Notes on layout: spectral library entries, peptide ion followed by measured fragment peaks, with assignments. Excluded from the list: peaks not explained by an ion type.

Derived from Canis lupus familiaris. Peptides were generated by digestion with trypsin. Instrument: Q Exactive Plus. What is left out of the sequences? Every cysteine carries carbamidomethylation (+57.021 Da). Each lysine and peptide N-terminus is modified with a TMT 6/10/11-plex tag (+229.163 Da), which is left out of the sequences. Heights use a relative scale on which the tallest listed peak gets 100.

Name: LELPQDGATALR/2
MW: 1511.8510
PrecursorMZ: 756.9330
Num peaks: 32
101.07 5 imm Q
102.06 4 imm E
112.09 7 imm R-NH3
157.11 6 y1-H2O
158.09 15 y1-NH3
175.12 100 y1
183.15 24 LP-CO internal
211.14 10 LP internal
226.12 10 PQ internal
230.17 98 tag ion
271.18 17 y2-NH3
288.20 6 y2
315.26 22 a1
341.14 12 PQD internal
342.21 5 y3-NH3
343.25 29 b1
398.17 5 PQDG internal
444.30 14 a2
472.30 70 b2
557.39 11 a3
585.38 47 b3
588.35 69 y6
703.37 6 y7
747.93 5 precursor-H2O^2
748.43 6 precursor-H2O^2 13C
810.49 5 b5
911.46 4 y9-NH3
925.52 21 b6
928.48 39 y9
1041.57 15 y10
1170.61 13 y11
1338.74 6 b11
Assignment confidence: 0.99

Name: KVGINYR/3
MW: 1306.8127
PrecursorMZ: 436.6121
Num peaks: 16
112.09 14 imm R-NH3
136.08 52 imm Y
158.09 20 y1-NH3
175.12 52 y1
230.17 100 tag ion
294.22 7 b1^2
321.16 8 y2-NH3
338.18 5 y2
343.75 6 b2^2
372.26 28 b3^2
428.81 10 b4^2
452.22 4 y3
485.83 34 b5^2
567.35 9 b6^2
622.33 9 y5
721.40 10 y6
Assignment confidence: 0.99

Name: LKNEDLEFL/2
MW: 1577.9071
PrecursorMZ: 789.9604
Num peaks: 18
102.06 3 imm E
120.08 39 imm F
132.10 4 y1
230.17 37 tag ion
279.17 8 y2
315.26 4 a1
343.25 8 b1
472.30 7 b4^2
529.82 100 b5^2
586.36 17 b6^2
650.88 58 b7^2
716.38 2 KNED internal
724.41 17 b8^2
780.95 4 precursor-H2O^2
1058.62 10 b5
1171.71 3 b6
1272.76 2 a7
1300.75 5 b7
Assignment confidence: 0.99